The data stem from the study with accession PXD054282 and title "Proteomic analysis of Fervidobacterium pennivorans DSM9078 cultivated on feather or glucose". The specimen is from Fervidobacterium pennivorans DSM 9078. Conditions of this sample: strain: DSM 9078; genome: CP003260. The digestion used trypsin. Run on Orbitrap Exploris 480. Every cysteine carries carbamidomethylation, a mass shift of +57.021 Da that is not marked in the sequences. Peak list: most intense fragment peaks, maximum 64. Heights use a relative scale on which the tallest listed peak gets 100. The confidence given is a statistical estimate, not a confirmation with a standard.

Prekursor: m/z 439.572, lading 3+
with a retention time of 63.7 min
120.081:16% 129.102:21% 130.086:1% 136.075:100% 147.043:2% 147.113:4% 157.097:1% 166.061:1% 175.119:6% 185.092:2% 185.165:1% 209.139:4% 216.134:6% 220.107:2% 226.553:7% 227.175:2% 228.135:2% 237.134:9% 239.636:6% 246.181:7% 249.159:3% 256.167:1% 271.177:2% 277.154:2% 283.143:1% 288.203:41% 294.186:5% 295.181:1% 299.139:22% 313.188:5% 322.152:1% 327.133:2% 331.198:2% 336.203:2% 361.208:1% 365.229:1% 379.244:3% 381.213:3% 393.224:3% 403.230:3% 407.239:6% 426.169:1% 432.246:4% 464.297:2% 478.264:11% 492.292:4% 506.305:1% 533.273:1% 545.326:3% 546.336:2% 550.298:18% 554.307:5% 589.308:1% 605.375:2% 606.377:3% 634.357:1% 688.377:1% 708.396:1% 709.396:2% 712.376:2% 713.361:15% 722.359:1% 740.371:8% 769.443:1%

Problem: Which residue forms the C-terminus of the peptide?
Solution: Phenylalanine (F).

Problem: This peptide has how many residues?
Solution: Number of residues: 12.

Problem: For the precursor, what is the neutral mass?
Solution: Applying (m/z − 1.00728) × 3 yields 1315.694 Da.

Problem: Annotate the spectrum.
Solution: 381.213 y3 +SKF; 478.264 y4 +P; 239.636 y4(2+); 634.357 y6 +GV; 237.134 b2 +HV; 407.239 b4 +GI; 554.307 b5 +F; 740.371 b7 +EG; 277.154 y2-17; 722.359 b7-18; 209.139 a2; 379.244 a4; 712.376 a7; 120.081 F immonium

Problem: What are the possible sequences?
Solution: HVGIFEGVPSKF (confident)

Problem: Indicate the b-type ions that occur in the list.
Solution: b2, b4, b5 and b7.

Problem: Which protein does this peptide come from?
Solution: GMP synthase [glutamine-hydrolyzing] (guaA, H9UA61), residues 114 to 125.

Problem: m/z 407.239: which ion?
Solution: The m/z 407.239 peak is b4, meaning the first 4 residues (HVGI), charge 1+.